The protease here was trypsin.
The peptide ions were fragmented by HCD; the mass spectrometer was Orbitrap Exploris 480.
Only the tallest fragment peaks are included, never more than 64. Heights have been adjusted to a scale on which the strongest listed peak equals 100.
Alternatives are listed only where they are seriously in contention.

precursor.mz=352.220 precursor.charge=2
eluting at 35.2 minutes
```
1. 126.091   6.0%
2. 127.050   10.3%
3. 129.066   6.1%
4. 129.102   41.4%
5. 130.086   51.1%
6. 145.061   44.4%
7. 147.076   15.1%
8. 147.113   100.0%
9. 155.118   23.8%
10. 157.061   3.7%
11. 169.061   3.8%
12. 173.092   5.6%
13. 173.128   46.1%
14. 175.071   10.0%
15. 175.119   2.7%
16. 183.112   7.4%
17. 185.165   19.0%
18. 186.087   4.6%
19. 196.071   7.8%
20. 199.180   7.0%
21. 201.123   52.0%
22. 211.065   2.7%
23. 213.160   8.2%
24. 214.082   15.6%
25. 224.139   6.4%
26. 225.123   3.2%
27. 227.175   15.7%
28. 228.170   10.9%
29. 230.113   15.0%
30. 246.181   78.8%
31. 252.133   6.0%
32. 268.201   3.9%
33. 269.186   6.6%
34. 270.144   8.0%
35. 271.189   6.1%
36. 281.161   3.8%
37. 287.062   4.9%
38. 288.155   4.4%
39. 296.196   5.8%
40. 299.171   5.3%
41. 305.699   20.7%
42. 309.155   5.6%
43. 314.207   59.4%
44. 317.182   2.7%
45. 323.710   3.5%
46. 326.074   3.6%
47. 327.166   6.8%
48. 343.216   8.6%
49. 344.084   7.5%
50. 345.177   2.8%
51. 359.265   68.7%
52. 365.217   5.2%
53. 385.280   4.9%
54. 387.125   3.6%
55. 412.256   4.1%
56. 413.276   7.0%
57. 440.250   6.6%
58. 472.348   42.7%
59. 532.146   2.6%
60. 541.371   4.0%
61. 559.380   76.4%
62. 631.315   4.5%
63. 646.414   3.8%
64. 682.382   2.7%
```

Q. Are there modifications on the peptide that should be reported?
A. Modifications to report: none.

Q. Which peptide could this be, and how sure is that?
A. GSSLLVK, 0.99

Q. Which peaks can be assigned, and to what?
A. 147.113 y1, 246.181 y2, 559.380 y5, 359.265 y3, 314.207 internal SLL, 201.123 internal SL, 130.086 y1-NH3, 173.128 internal SL-CO, 145.061 b2, 472.348 y4, 129.102 y1-H2O, 185.165 internal LV-CO, 227.175 internal LL, 214.082 b3-H2O, 147.076 internal SS-CO, 228.170 y2-H2O, 127.050 b2-H2O, 175.071 internal SS, 343.216 parent-H2O(2+), 213.160 internal LV, 270.144 internal SSL-H2O, 183.112 internal SL-H2O, 413.276 internal SLLV, 199.180 internal LL-CO, 327.166 b4-H2O, 440.250 b5-H2O, 271.189 y5-H2O(2+), 296.196 internal SLL-H2O, 288.155 internal SSL, 541.371 y5-H2O, 646.414 y6, 157.061 internal SS-H2O, 323.710 y6(2+), 345.177 b4, 317.182 a4

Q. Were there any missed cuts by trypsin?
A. None present.